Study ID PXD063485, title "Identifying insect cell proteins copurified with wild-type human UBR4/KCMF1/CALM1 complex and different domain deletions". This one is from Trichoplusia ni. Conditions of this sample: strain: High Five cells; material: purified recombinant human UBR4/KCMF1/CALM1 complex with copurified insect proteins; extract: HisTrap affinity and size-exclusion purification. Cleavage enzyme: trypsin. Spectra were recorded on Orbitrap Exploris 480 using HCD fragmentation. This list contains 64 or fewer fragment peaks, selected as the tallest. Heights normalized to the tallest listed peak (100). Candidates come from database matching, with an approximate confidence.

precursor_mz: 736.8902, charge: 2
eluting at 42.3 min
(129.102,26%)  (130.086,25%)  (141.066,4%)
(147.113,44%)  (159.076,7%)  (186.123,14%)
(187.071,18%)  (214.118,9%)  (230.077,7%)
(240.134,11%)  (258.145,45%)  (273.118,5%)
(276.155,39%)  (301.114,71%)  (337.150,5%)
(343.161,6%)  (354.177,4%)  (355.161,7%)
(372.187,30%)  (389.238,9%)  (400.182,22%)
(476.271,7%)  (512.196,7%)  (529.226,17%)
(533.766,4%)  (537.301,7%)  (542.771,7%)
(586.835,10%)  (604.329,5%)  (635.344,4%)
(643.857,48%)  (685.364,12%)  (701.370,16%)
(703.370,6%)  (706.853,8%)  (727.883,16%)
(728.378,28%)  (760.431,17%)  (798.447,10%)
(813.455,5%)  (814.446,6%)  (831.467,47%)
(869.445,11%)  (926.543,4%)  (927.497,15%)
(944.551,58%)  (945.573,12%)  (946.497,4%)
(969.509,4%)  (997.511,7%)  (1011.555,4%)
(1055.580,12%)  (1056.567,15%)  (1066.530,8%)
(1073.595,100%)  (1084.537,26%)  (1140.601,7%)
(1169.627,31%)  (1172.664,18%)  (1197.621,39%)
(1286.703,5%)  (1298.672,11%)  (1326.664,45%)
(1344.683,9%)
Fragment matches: y(1)-18 (129.10) | y(1)-17 (130.09) | y(1) (147.11) | a(2) (159.08) | NV-28 internal (186.12) | b(2) (187.07) | NV internal (214.12) | DN internal (230.08) | y(2)-18 (258.15) | a(3) (273.12) | y(2) (276.16) | b(3) (301.11) | NVE internal (343.16) | a(4) (372.19) | y(3) (389.24) | b(4) (400.18) | y(4) (476.27) | b(5)-17 (512.20) | b(5) (529.23) | b(10)-18^2 (533.77) | y(9)^2 (537.30) | b(10)^2 (542.77) | y(10)^2 (586.84) | y(5) (604.33) | y(11)-17^2 (635.34) | y(11)^2 (643.86) | y(12)^2 (701.37) | p-18^2 (727.88) | p-17^2 (728.38) | y(6) (760.43) | y(7)-18 (813.46) | y(7)-17 (814.45) | y(7) (831.47) | b(8) (869.45) | y(8)-18 (926.54) | y(8) (944.55) | a(9) (969.51) | b(9) (997.51) | y(9)-18 (1055.58) | y(9)-17 (1056.57) | b(10)-18 (1066.53) | y(9) (1073.60) | b(10) (1084.54) | a(11) (1169.63) | y(10) (1172.66) | b(11) (1197.62) | y(11) (1286.70) | a(12) (1298.67) | b(12) (1326.66)
Hits:
  ADNVEIARQSIEK	99%
Mods: none | Mass error: +1.9 ppm | Explained intensity: 90% | Bonds covered: 12 of 12 | Residues the ladder does not order: none